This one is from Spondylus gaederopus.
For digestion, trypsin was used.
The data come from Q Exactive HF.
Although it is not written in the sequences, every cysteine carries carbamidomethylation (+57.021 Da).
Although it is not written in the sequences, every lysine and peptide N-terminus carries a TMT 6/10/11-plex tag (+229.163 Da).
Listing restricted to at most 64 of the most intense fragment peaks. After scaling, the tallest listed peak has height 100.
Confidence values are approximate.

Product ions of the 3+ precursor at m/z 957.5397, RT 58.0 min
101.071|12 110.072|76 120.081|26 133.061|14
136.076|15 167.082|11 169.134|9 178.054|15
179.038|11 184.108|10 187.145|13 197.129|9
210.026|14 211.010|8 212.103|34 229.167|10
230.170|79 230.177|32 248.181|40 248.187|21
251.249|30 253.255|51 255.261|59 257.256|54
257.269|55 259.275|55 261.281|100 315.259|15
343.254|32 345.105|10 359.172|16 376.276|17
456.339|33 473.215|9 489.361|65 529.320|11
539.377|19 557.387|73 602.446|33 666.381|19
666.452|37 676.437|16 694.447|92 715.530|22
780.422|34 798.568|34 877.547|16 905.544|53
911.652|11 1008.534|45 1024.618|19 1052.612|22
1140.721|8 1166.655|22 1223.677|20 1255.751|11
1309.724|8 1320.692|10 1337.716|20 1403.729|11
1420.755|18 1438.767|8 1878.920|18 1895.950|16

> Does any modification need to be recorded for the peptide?
Reportable modification: yes; oxidation on M17.

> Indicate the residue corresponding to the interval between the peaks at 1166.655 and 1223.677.
A difference of 57.022 is observed; it matches glycine (G), residue mass 57.021.

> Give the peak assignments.
489.36: y2, 602.45: y3, 715.53: y4, 343.25: b1, 456.34: b2, 557.39: b3, 694.45: b4, 905.54: b6, 1052.61: b7, 1166.66: b8, 1223.68: b9, 1337.72: b10, 1438.77: b11, 1895.95: b15, 798.57: y5-CH4SO, 911.65: y6-CH4SO, 1140.72: y8-CH4SO, 1255.75: y9-CH4SO, 539.38: b3-H2O, 676.44: b4-H2O, 1320.69: b10-NH3, 1420.76: b11-H2O, 1878.92: b15-NH3, 315.26: a1, 666.45: a4, 877.55: a6, 1024.62: a7, 1309.72: a10, 345.11: internal DND, 359.17: internal PNF, 473.22: internal PNFN, 110.07: immonium H, 120.08: immonium F, 230.17: whole tag

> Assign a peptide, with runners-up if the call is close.
IITHPNFNGNTLDNDIM[+15.9949]LIKL, 99%

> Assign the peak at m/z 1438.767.
m/z: 1438.767 | Ion: b11 | Description: the first 11 residues (IITHPNFNGNT), charge 1+